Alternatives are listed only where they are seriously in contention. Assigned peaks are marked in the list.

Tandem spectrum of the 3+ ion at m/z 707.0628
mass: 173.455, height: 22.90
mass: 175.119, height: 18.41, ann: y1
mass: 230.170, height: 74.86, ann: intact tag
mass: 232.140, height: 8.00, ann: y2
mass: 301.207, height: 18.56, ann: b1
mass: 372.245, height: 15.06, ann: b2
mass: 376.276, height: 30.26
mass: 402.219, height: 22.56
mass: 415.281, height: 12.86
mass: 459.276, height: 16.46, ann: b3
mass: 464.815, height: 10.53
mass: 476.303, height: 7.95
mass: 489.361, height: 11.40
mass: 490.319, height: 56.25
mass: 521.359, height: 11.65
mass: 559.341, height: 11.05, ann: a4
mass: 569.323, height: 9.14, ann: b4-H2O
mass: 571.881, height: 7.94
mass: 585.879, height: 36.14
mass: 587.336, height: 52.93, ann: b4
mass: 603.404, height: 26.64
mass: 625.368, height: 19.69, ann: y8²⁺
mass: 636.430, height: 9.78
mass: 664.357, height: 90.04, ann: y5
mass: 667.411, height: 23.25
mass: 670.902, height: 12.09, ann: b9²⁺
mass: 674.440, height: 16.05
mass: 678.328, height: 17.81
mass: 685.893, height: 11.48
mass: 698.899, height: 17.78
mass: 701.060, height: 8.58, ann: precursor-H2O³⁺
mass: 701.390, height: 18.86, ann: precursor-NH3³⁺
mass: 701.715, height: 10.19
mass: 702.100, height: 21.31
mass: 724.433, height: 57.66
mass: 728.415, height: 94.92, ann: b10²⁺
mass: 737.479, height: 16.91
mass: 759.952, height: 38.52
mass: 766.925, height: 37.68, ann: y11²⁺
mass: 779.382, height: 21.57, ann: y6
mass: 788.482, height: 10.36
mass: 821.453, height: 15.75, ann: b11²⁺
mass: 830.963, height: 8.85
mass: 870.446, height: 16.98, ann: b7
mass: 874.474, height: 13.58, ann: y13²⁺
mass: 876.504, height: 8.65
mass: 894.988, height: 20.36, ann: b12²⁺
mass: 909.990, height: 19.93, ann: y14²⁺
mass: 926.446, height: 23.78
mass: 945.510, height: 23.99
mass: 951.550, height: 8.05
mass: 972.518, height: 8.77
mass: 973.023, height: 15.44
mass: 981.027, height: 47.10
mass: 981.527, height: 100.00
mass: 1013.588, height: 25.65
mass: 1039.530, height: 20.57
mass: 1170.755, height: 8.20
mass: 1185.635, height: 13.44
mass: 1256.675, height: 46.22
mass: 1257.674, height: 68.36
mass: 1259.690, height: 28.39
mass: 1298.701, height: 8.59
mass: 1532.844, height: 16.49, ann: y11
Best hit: [TMT6plex]-AASQPGELK[TMT6plex]DWFVGR [high]
Mass error: +1.8 ppm; Bonds covered: 11 of 14; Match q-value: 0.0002; From protein: Carboxypeptidase E (CPE, P16870); Protein's organism: Homo sapiens; Residues whose order the peaks leave open: P5-E7, L8-K9
Probably mixed in: [TMT6plex]-GDFETFIK[TMT6plex], charge 2, m/z 707.91; its peaks: 376.276 [y1], 402.219 [b2], 489.361 [y2], 636.430 [y3], 678.328 [b4], 737.479 [y4], 926.446 [b6], 1013.588 [y6], 1039.530 [b7]

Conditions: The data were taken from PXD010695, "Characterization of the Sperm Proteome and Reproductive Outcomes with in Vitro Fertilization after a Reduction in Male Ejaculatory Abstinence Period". The origin of the sample is Homo sapiens. Recorded for this sample: material: sperm from semen; clinical group: normal. Protein cleavage by trypsin. How were the spectra acquired? On Orbitrap Fusion, using HCD.